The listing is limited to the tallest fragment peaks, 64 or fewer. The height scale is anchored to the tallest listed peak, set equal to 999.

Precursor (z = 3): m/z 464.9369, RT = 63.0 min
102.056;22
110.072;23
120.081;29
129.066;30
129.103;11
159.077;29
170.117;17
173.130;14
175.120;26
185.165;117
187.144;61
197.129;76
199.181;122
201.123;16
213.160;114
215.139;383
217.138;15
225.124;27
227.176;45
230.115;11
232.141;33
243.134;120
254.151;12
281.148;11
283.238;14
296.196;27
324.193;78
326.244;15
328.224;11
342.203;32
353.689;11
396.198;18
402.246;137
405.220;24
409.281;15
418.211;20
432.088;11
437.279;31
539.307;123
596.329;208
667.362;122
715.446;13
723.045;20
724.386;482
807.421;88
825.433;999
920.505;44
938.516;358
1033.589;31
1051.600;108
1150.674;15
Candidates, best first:
#1 EIVLITGAGHGIGR	almost certain
Elemental formula: C61H105N19O18 | Error: +0.3 ppm | Bond coverage: 11 of 13 | Observed mass: 1391.789 Da
Fragment ions:
102.06 a1
110.07 imm. H
129.07 int. GA
159.08 int. TG
175.12 y1
185.17 int. IV-CO
199.18 int. LI-CO
213.16 int. IV
215.14 a2
225.12 b2-H2O
227.18 int. LI
230.12 int. TGA
232.14 y2
243.13 b2
324.19 b3-H2O
326.24 int. IVL
328.22 int. LIT
342.20 b3
402.25 y4
437.28 b4-H2O
539.31 y5
596.33 y6
667.36 y7
724.39 y8
807.42 y9-H2O
825.43 y9
920.51 y10-H2O
938.52 y10
1033.59 y11-H2O
1051.60 y11
1150.67 y12

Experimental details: The material is from Homo sapiens. The sample: extract: MHC class I immunoprecipitated peptides. The experiment did not involve protease digestion of the sample. The instrument in this experiment was orbitrap.